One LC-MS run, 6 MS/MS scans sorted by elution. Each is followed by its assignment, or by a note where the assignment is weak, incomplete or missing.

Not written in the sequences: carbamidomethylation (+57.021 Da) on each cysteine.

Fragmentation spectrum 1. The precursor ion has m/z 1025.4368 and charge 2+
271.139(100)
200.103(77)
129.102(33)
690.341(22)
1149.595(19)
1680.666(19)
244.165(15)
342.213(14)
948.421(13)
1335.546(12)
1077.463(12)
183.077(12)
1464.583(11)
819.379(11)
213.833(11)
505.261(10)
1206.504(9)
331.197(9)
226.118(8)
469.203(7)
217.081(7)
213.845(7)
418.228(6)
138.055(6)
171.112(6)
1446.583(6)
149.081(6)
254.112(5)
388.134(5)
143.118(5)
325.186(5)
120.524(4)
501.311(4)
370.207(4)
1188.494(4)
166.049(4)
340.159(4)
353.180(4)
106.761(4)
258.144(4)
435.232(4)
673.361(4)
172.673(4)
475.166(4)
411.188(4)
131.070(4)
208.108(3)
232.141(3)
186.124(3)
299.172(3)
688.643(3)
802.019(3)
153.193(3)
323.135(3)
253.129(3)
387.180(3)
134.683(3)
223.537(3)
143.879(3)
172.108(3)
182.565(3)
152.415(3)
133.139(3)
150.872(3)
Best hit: AQAVSEEEEEEEGQSSSPK [secure]
Modified residues: none | Molecular formula: C81H128N22O40 | Calculated mass: 2048.8658 Da | Cleavages seen: 14 of 18 | Taxon: Mus musculus
Assigned peaks:
ion	m/z
y1-H2O	129.102
internal-AV-CO	143.118
internal-AV	171.112
a2	172.108
b2-NH3	183.077
b2	200.103
internal-SE	217.081
y2	244.165
b3-H2O	253.129
b3-NH3	254.112
internal-AVS	258.144
b3	271.139
internal-QAV	299.172
y3	331.197
a4	342.213
b4-NH3	353.180
b4	370.207
internal-EEE	388.134
y4	418.228
internal-SEEE	475.166
y5	505.261
y7	690.341
y8	819.379
y9	948.421
y10	1077.463
y11-H2O	1188.494
y11	1206.504
y12	1335.546
y13-H2O	1446.583
y13	1464.583
y15	1680.666

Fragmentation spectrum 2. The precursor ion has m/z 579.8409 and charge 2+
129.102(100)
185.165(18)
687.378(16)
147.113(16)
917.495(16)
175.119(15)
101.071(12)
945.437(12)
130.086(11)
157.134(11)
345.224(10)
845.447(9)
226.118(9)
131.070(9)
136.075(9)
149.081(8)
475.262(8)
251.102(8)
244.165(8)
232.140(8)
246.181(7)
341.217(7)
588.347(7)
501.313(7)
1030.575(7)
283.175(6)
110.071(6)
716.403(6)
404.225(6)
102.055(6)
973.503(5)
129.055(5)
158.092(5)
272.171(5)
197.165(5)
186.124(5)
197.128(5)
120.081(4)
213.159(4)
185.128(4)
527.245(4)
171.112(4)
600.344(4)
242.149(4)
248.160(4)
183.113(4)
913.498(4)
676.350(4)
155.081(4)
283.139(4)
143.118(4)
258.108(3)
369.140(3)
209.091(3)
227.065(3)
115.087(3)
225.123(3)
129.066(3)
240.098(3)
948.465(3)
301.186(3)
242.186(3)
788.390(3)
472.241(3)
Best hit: KLGALTAEEVK [probable]
Modified residues: none | Molecular formula: C51H91N13O17 | Calculated mass: 1157.6656 Da | Cleavages seen: 5 of 10 | Taxon: Mus musculus
Assigned peaks:
ion	m/z
imm(E)	102.055
y1-H2O	129.102
y1-NH3	130.086
y1	147.113
b2	242.186
y2	246.181
y6	676.350
b9	913.498
y9	917.495
y10	1030.575
Likely co-fragmented peptide: ALQEQLATQR (2+), giving y1 175.119, b2 185.128, y3 404.225, y4 475.262, y5 588.347, y6 716.403, y7 845.447, y8 973.503

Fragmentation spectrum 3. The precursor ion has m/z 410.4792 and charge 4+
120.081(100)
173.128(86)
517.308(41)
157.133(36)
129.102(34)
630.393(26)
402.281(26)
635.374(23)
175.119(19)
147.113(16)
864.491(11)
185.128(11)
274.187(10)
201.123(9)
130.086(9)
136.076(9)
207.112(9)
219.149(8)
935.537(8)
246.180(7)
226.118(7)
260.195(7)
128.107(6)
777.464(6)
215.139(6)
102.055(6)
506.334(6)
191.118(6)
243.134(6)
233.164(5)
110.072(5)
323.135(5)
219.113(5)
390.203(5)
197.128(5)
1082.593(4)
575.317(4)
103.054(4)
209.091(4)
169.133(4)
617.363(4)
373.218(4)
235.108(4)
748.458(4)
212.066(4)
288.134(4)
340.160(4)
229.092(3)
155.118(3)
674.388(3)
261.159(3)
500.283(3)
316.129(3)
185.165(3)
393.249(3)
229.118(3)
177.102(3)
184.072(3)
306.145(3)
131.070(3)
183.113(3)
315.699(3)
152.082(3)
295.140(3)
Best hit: SLNNKFASFIDKVR [secure]
Modified residues: none | Molecular formula: C74H119N21O21 | Calculated mass: 1637.8889 Da | Cleavages seen: 10 of 13 | Taxon: Mus musculus
Assigned peaks:
ion	m/z
imm(F)	120.081
a2	173.128
y1	175.119
b2-H2O	183.113
internal-FA-CO	191.118
b2	201.123
internal-SF-CO	207.112
internal-FA	219.113
internal-NN	229.092
internal-ID	229.118
internal-FI-CO	233.164
internal-SF	235.108
internal-FI	261.159
y2	274.187
internal-FAS-H2O	288.134
internal-FAS	306.145
y5++	315.699
y3	402.281
y4-NH3	500.283
y4	517.308
y5	630.393
y6	777.464
y7	864.491
y8	935.537
y9	1082.593
Likely co-fragmented peptide: ALELFVK (2+), giving y1 147.113, b2 185.128, y2 246.180, y3 393.249, y4 506.334, y5 635.374, y6 748.458

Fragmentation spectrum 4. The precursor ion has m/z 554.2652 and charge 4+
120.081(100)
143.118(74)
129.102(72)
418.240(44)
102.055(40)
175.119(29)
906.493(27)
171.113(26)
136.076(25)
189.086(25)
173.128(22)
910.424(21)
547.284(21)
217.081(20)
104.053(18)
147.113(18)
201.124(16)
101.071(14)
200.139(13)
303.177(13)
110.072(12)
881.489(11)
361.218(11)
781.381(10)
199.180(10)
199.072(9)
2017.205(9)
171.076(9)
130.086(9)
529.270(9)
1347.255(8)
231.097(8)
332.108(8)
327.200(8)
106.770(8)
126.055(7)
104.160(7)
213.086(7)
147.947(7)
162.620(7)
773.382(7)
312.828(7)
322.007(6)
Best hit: GLSEDTTEETLKESFEGSVR [probable]
Modified residues: none | Molecular formula: C92H148N24O39 | Calculated mass: 2213.0336 Da | Cleavages seen: 7 of 19 | Taxon: Mus musculus
Assigned peaks:
ion	m/z
imm(E)	102.055
imm(F)	120.081
a2	143.118
b2	171.113
internal-LS-CO	173.128
y1	175.119
internal-SE-CO	189.086
internal-SE-H2O	199.072
internal-LS	201.124
internal-TE-H2O	213.086
internal-SE	217.081
internal-TE	231.097
internal-SED	332.108
y3	361.218
y4	418.240
y5-H2O	529.270
y5	547.284
y7	781.381
y8	910.424

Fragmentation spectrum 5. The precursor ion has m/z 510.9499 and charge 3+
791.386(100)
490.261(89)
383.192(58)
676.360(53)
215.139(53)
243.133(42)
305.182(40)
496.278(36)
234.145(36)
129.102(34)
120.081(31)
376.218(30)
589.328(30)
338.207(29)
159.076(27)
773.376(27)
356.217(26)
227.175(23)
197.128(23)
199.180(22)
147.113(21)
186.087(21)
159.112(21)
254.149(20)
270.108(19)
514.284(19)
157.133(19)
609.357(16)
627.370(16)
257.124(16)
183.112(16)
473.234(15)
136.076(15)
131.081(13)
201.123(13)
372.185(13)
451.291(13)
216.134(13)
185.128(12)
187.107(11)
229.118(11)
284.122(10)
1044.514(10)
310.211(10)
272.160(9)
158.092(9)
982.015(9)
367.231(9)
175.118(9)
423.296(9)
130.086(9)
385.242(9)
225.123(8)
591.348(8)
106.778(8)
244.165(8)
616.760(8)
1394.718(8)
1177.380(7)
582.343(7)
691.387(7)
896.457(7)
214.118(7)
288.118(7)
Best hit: ELLLSAIDSVNAASK [secure]
Modified residues: none | Molecular formula: C66H115N17O24 | Calculated mass: 1529.8301 Da | Cleavages seen: 11 of 14 | Taxon: Mus musculus
Assigned peaks:
ion	m/z
y1-H2O	129.102
y1-NH3	130.086
internal-SA-CO	131.081
y1	147.113
internal-AI-CO	157.133
internal-NA-CO	158.092
internal-SA	159.076
internal-SV-CO	159.112
internal-LS-H2O	183.112
internal-AI	185.128
internal-NA	186.087
internal-SV	187.107
internal-LL-CO	199.180
internal-LS	201.123
internal-VN	214.118
a2	215.139
y2-H2O	216.134
b2-H2O	225.123
internal-LL	227.175
internal-ID	229.118
y2	234.145
b2	243.133
internal-LSA-H2O	254.149
internal-NAA	257.124
internal-LSA	272.160
y3	305.182
b3-H2O	338.207
b3	356.217
internal-SVNA	372.185
y4	376.218
internal-LLSA	385.242
b4-H2O	451.291
y5-NH3	473.234
y5	490.261
y6	589.328
b6-H2O	609.357
b6	627.370
y7	676.360
y8-H2O	773.376
y8	791.386

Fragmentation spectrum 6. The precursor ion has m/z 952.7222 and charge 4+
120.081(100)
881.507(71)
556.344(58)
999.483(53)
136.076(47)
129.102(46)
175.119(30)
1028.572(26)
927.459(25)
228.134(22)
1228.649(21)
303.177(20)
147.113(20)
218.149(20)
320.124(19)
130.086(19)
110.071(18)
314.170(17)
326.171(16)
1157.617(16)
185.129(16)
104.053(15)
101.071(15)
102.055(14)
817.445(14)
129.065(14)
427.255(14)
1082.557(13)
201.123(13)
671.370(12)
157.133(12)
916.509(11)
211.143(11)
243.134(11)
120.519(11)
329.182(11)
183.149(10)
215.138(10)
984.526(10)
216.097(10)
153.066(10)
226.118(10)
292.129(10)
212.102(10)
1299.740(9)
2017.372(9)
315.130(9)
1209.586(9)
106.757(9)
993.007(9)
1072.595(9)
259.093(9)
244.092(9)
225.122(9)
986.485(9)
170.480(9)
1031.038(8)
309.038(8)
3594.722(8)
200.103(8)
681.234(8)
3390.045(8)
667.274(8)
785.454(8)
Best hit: ALELLNYLAALNDDGDLTELGSMM(ox)AEFPLDPQLAK [uncertain]; alternatively ALELLNYLAALNDDGDLTELGSM(ox)MAEFPLDPQLAK [outside chance]
Taxon: Mus musculus
Assigned peaks, assuming the first:
ion	m/z
imm(Q)	101.071
imm(E)	102.055
imm(M)	104.053
imm(F)	120.081
y1-H2O	129.102
y1-NH3	130.086
imm(Y)	136.076
y1	147.113
a2	157.133
internal-PL-CO	183.149
b2	185.129
y2-NH3	201.123
internal-PL	211.143
internal-LT	215.138
y2	218.149
internal-LE-H2O	225.122
internal-PQ	226.118
internal-LN	228.134
internal-LE	243.134
b3	314.170
internal-PLD	326.171
b4	427.255
y5	556.344
y6	671.370
b7	817.445
y8	881.507
y9	1028.572
b10	1072.595
y10	1157.617
y11	1228.649

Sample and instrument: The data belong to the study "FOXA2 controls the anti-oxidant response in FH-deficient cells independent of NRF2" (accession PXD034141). The sample originates from Mus musculus. Sample details: strain: Fh1-/- clone 1 cell line; material: cells; genotype: Fh1 knockout; time: 48 hours culture; extract: RIME immunoprecipitation, on-bead tryptic digest. Proteolysis was carried out with trypsin. Instrument: Q Exactive HF, HCD.